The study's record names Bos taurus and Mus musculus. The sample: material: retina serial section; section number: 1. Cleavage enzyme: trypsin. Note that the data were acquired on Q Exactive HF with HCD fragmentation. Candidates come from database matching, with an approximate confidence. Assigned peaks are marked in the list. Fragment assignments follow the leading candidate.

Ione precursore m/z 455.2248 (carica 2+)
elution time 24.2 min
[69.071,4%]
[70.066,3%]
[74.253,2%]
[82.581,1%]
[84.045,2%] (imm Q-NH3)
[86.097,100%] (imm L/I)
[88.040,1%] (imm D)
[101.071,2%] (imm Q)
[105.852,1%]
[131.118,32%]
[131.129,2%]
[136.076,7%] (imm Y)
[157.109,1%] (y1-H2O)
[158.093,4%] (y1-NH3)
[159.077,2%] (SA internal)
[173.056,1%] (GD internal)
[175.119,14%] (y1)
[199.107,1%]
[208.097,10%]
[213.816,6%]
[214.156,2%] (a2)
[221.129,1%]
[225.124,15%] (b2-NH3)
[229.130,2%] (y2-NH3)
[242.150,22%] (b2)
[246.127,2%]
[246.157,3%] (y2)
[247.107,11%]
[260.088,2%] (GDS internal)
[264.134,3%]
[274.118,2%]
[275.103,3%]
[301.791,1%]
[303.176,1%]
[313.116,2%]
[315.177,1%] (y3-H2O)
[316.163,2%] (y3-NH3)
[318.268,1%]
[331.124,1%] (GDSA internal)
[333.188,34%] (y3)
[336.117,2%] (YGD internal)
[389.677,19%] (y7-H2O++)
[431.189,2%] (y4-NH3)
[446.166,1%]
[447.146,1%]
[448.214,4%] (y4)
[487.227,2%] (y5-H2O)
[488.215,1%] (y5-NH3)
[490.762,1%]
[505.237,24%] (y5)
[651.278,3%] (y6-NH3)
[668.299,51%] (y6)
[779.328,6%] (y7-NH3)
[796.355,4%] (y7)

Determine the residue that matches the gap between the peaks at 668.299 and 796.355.
With a residue mass of 128.059, glutamine (Q) matches the gap of 128.056.

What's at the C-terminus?
R, arginine.

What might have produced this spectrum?
IQYGDSAR
Certainty: confident

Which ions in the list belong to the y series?
y1, y2, y3, y4, y5, y6 and y7.

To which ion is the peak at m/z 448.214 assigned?
The signal at m/z 448.214 is annotated y4: the last 4 residues (DSAR), charge 1+.

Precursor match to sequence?
That is an error of -0.2 ppm, since the calculated m/z is 455.2249.